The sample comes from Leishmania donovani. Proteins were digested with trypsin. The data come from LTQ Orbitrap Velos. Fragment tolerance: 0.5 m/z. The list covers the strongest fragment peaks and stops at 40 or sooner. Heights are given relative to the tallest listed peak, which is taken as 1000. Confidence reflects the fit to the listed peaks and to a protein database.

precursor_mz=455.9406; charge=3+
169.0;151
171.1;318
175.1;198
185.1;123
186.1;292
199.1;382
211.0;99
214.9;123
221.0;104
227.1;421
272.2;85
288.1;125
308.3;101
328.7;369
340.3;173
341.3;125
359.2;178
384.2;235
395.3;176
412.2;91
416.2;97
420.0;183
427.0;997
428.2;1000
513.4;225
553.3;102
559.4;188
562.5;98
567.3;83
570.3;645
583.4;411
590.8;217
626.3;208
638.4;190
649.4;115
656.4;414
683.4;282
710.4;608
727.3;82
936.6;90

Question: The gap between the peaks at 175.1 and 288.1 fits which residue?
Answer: The peaks are 113.0 apart, matching leucine or isoleucine (L/I) with residue mass 113.1.

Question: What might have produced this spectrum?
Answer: {"GQLRPGTPLSAIR": "near certain"}

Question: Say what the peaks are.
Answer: 710.4 (b7) | 656.4 (y6) | 328.7 (y6++) | 186.1 (b2) | 590.8 (y11++) | 175.1 (y1) | 559.4 (y5) | 359.2 (y3) | 395.3 (b8-H2O++) | 169.0 (b2-NH3) | 288.1 (y2)

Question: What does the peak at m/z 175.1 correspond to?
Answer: Identity of m/z 175.1: y1 - the last residue (R), charge 1+.

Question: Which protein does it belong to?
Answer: Eukaryotic translation initiation factor 5B (LDBPK_332880, E9BPM6), residues 712 to 724; it is shared, with other genes numbering 3.